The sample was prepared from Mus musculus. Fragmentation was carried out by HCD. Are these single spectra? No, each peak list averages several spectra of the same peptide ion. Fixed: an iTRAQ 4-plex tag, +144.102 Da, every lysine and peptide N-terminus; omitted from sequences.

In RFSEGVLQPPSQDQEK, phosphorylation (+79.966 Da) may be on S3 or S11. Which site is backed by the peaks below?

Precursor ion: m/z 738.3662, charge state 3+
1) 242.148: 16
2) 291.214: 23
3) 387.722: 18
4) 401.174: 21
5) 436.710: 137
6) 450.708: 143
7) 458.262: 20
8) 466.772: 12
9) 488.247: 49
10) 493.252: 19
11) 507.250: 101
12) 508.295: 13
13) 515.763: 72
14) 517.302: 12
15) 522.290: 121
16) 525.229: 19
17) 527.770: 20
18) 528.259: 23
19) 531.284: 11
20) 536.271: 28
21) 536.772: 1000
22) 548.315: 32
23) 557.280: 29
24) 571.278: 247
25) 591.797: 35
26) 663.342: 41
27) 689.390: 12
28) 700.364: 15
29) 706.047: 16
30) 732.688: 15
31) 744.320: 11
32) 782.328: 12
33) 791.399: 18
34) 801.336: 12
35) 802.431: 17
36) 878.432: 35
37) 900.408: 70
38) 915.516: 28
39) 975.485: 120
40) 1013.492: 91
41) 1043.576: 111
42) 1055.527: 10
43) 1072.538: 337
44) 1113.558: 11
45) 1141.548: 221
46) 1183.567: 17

The signal assigned to y8 2+ at 536.772, b8 2+ at 571.278 and y8 at 1072.538 is compatible with S3 and not with S11. Site = S3; peptide = RFS[+79.9663]EGVLQPPSQDQEK.

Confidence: almost certain, 99%
Labelled peaks: 291.21 y1, 548.32 y3, 663.34 y4, 791.40 y5, 878.43 y6, 975.49 y7, 488.25 y7 2+, 1072.54 y8, 536.77 y8 2+, 744.32 b4, 801.34 b5, 401.17 b5 2+, 900.41 b6, 450.71 b6 2+, 1013.49 b7, 507.25 b7 2+, 1141.55 b8, 571.28 b8 2+, 531.28 y3-NH3, 527.77 y8-H2O 2+, 528.26 y8-NH3 2+, 1183.57 y9-NH3, 591.80 y9-H2O 2+, 517.30 b3-H3PO4, 802.43 b6-H3PO4, 915.52 b7-H3PO4, 458.26 b7-H3PO4 2+, 1043.58 b8-H3PO4, 522.29 b8-H3PO4 2+, 1113.56 a8, 732.69 prec-NH3 3+, 242.15 int. LQ, 525.23 int. PPSQD